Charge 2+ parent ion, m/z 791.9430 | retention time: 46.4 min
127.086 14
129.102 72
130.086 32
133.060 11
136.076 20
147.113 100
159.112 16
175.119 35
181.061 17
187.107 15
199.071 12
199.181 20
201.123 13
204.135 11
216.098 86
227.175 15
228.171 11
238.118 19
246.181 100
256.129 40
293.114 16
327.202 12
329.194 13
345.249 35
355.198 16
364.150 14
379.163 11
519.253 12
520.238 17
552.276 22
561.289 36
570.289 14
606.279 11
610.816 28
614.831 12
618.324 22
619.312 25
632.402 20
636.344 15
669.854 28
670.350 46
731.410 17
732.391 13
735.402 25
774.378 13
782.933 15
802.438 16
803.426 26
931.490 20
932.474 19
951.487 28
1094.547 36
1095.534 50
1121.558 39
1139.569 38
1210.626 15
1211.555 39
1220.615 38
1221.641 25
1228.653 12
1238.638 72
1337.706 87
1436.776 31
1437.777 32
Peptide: ILQSH(cam)ISDTSVVVK
Match confidence: likely
Peak assignments:
y1-H2O+: 129.102
y1-NH3+: 130.086
y1+: 147.113
internal SV-CO: 159.112
internal SV: 187.107
a2+: 199.181
internal IS: 201.123
internal QS: 216.098
b2+: 227.175
y2-H2O+: 228.171
y2+: 246.181
y3+: 345.249
b10++: 570.289
b11-H2O++: 610.816
y11++: 614.831
y6+: 632.402
b5+: 636.344
y12-H2O++: 669.854
y12-NH3++: 670.350
y13++: 735.402
p-H2O++: 782.933
b8+: 951.487
b10-H2O+: 1121.558
b10+: 1139.569
y11+: 1228.653
b11+: 1238.638
b12+: 1337.706
b13+: 1436.776
b13+ 13C: 1437.777

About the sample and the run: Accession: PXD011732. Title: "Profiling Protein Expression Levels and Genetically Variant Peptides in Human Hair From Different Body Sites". The sample under study is from Homo sapiens. Protein cleavage by trypsin. Instrument used: Q Exactive. Fragmentation used: HCD.